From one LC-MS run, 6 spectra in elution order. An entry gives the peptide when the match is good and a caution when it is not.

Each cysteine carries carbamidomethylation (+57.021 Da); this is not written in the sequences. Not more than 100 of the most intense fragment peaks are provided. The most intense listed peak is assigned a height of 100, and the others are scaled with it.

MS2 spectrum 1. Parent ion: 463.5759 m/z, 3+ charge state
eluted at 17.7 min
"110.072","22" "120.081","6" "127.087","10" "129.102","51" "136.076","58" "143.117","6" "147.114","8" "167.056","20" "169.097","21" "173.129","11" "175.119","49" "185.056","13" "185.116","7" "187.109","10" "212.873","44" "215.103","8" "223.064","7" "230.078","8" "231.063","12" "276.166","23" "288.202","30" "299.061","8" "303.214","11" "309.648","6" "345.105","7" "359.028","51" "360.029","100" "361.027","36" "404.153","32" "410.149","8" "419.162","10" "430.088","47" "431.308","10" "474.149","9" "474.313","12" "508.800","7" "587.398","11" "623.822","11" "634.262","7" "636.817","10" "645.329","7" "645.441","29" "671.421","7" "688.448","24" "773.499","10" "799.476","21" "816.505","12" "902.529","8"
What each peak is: y1 +R = 175.119, y2 +K = 303.214, y3 +K(+43.01) = 474.313, y4 +I = 587.398, y5 +T = 688.448, y6 +Q = 816.505, y10^2+ = 645.329, b2 +VD = 215.103, y5-NH3 = 671.421, y6-NH3 = 799.476, y10-NH3^2+ = 636.817, a2 = 187.109
Candidate: VDDNEQTIK(+43.01)KR
Estimated confidence: probable, 85%
Chemical formula: C56H97N19O22; Error: +0.2 ppm; Explained intensity: 19%; Backbone bonds with an ion: 8 of 10

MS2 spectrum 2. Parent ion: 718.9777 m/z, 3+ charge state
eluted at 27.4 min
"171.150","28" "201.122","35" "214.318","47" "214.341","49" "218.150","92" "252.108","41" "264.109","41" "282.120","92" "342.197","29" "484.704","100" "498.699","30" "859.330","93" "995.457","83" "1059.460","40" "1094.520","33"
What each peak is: y2 +AK = 218.150, y9 = 1059.460, b3 +SGH = 282.120, b8 = 859.330, b9^2+ +H = 498.699, y2-NH3 = 201.122, y9-CH4SO = 995.457, b3-H2O = 264.109, internal HN = 252.108
Candidate: SGHNDANYHVCTSM(+15.99)QAFAK via the M+1 peak
Estimated confidence: probable, 90%
Chemical formula: C89H132N28O31S2; Explained intensity: 66%; Backbone bonds with an ion: 5 of 18

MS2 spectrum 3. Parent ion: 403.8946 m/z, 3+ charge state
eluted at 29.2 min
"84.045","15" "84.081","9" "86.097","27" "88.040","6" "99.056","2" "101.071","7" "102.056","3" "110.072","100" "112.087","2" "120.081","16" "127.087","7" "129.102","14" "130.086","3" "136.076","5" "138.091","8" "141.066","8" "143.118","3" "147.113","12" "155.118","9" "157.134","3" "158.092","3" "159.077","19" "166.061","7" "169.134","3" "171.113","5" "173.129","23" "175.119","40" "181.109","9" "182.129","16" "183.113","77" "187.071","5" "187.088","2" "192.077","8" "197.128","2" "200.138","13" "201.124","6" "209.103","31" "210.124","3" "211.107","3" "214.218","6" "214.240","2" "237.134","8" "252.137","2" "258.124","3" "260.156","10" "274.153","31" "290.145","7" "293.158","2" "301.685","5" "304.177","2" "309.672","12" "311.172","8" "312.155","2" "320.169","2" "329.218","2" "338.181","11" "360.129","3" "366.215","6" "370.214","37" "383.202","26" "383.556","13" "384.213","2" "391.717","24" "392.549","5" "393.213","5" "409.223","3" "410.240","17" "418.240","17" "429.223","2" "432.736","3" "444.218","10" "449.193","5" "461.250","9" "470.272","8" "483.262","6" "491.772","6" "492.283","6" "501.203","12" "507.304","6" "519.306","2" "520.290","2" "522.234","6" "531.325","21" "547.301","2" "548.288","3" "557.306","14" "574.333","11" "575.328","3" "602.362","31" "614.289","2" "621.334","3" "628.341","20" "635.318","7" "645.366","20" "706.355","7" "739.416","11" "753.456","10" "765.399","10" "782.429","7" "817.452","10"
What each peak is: y1 +R = 175.119, y2 +D = 290.145, y3 +K(+43.01) = 461.250, y4 +L = 574.333, y5 +A = 645.366, y6 +H = 782.429, y6^2+ = 391.717, y8^2+ +TV = 491.772, y1-NH3 = 158.092, y3-NH3 = 444.218, y4-NH3 = 557.306, y5-NH3 = 628.341, y6-NH3 = 765.399, y6-NH3^2+ = 383.202, y7-NH3^2+ = 432.736, y8-NH3^2+ = 483.262, b2-H2O = 210.124, b2-NH3 = 211.107, b3-H2O = 311.172, b3-NH3 = 312.155, b4-H2O = 410.240, b5-H2O = 547.301, b5-NH3 = 548.288, b5-H2O^2+ = 274.153, b6-H2O^2+ = 309.672, b7-H2O^2+ = 366.215, a1 = 101.071, a2 = 200.138, internal VT-CO = 173.129, internal HA-CO = 181.109, internal VT-H2O = 183.113, internal VT = 201.124, internal HA = 209.103, internal VH = 237.134, internal TVH = 338.181, internal TVHA = 409.223, imm(Q-NH3) = 84.045, imm(L/I) = 86.097, imm(D) = 88.040, imm(H) = 110.072, imm(R-NH3) = 112.087
Candidate: QVTVHALK(+43.01)DR
Estimated confidence: probable, 85%
Chemical formula: C51H88N18O16; Error: -0.5 ppm; Explained intensity: 59%; Backbone bonds with an ion: 7 of 9

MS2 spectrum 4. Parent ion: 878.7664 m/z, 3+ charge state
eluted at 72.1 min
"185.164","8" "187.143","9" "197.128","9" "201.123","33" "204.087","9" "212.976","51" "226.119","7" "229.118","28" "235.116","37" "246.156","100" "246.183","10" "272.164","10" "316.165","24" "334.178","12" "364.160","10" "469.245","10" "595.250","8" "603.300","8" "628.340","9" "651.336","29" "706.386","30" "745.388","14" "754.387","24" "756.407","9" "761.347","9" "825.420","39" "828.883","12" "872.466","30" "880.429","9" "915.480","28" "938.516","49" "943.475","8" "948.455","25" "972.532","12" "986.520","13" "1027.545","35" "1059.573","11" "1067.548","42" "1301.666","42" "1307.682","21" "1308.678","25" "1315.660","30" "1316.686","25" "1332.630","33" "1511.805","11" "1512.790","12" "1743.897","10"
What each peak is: y2 +AR = 246.156, y6 = 754.387, y7 +A = 825.420, y8 +I = 938.516, y9 +E = 1067.548, y11 +PH = 1301.666, y11^2+ = 651.336, y17^2+ = 948.455, b3 +FSV = 334.178, b12 = 1332.630, b3-H2O = 316.165, internal EPH = 364.160
Candidate: FSVYLQHGAEAEPHEIAFVFDAR via the M+1 peak
Estimated confidence: probable, 90%
Chemical formula: C122H173N31O35; Explained intensity: 42%; Backbone bonds with an ion: 8 of 22

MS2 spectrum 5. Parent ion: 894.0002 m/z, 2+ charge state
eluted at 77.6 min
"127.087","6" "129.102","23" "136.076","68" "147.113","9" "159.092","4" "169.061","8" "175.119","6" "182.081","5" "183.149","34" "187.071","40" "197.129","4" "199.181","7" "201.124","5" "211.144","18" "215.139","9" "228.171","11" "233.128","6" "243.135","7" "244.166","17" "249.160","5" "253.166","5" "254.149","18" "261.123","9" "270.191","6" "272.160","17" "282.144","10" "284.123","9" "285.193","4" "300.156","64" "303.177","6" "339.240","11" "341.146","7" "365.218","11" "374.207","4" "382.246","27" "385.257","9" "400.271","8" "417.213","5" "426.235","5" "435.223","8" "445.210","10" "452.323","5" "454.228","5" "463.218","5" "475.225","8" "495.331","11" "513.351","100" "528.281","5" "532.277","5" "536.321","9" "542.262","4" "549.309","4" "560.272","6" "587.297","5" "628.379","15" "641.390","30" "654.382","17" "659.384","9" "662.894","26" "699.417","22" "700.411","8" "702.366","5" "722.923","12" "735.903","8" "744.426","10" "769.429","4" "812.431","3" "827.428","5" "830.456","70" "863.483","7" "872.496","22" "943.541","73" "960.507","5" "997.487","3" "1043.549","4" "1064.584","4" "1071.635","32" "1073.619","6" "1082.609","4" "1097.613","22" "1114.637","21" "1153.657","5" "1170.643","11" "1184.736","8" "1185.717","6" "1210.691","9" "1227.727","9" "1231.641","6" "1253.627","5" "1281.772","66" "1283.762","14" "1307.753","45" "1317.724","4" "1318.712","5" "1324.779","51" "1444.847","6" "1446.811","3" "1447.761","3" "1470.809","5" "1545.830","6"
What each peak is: y1 +K = 147.113, y2 +P = 244.166, y3 +R = 400.271, y4 +L = 513.351, y5 +D = 628.379, y6 +A = 699.417, y7 +M = 830.456, y8 +I = 943.541, y9 +K(+43.01) = 1114.637, y10 +I = 1227.727, y11 +P = 1324.779, y11^2+ = 662.894, y12^2+ +Y = 744.426, b2 +EG = 187.071, b3 +I = 300.156, b4 +Y = 463.218, b5 +P = 560.272, y1-H2O = 129.102, y9-NH3 = 1097.613, y9-NH3^2+ = 549.309, y10-NH3 = 1210.691, y11-NH3 = 1307.753, y11-NH3^2+ = 654.382, y12-NH3 = 1470.809, b2-H2O = 169.061, b3-H2O = 282.144, b4-H2O = 445.210, b5-H2O = 542.262, b7-NH3 = 827.428, a3 = 272.160, a4 = 435.223, a5 = 532.277, internal PI-CO = 183.149, internal PI = 211.144, internal YP-CO = 233.128, internal YP = 261.123, internal LR = 270.191, internal IK(+43.01) = 285.193, internal IYP = 374.207, internal PIK(+43.01) = 382.246, internal PIK(+43.01)I = 495.331, imm(Y) = 136.076
Candidate: EGIYPIK(+43.01)IMADLRPK
Estimated confidence: probable, 90%
Chemical formula: C81H135N21O22S; Error: +2.6 ppm; Explained intensity: 65%; Backbone bonds with an ion: 13 of 14

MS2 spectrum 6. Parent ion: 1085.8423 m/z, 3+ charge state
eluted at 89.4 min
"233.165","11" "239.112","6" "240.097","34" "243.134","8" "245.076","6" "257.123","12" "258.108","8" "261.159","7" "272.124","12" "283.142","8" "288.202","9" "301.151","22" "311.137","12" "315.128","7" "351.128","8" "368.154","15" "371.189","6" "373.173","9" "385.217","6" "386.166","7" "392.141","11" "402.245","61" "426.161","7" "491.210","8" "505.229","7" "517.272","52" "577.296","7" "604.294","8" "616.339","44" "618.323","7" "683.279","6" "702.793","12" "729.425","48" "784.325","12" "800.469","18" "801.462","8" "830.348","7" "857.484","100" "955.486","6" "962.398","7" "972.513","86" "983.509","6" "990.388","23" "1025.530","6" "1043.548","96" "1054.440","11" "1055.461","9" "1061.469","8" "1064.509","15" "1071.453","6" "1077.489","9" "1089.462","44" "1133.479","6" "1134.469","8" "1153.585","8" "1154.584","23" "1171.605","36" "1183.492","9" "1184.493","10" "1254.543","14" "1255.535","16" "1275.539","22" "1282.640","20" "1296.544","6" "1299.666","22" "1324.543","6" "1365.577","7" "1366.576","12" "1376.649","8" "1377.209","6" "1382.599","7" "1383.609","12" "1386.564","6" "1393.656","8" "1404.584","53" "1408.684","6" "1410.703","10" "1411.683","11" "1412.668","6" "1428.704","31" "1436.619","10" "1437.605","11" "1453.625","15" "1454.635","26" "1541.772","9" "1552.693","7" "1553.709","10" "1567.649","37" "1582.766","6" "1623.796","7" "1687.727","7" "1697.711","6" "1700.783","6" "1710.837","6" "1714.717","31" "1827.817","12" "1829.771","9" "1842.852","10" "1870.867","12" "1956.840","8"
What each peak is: y2 +LR = 288.202, y3 +N = 402.245, y4 +D = 517.272, y5 +V = 616.339, y6 +L = 729.425, y7 +A = 800.469, y8 +G = 857.484, y9 +D = 972.513, y10 +A = 1043.548, y11 +Q = 1171.605, y12 +Q = 1299.666, y13 +E = 1428.704, b3 +DGV = 272.124, b4 +T = 373.173, b8 = 990.388, b9 +V = 1089.462, b10 +W = 1275.539, b11 +E = 1404.584, b11^2+ = 702.793, b12 +Y = 1567.649, b12^2+ = 784.325, b13 +F = 1714.717, b15 +IE = 1956.840, y3-NH3 = 385.217, y9-NH3 = 955.486, y10-H2O = 1025.530, y11-H2O = 1153.585, y11-NH3 = 1154.584, y11-H2O^2+ = 577.296, y12-NH3 = 1282.640, y13-H2O = 1410.703, y13-NH3 = 1411.683, b9-H2O = 1071.453, b11-H2O = 1386.564, b21-NH3^2+ = 1255.535, a8 = 962.398, a9 = 1061.469, internal FI-CO = 233.165, internal EQ-H2O = 240.097, internal IE = 243.134, internal QQ = 257.123, internal EQ = 258.108, internal FI = 261.159, internal YF-CO = 283.142, internal YF = 311.137, internal QAD = 315.128, internal EQQ-H2O = 368.154, internal IEQ = 371.189, internal EQQ = 386.166
Candidate: DGVTW(+15.99)YDHVWEYFIEQQADGALVDNLR
Estimated confidence: uncertain, 60%
Alternatives: DGVTWYDH(+15.99)VWEYFIEQQADGALVDNLR - outside chance, 15%
Positional isomers that this scan does not fully resolve.

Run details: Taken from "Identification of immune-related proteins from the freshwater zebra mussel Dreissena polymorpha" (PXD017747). The sample was taken from Dreissena polymorpha. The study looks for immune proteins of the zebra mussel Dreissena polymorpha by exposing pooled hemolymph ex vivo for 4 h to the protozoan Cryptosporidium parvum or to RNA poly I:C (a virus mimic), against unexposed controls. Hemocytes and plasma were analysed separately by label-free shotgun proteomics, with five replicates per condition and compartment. The proteins were cleaved with trypsin. Acquisition was done on Q Exactive HF.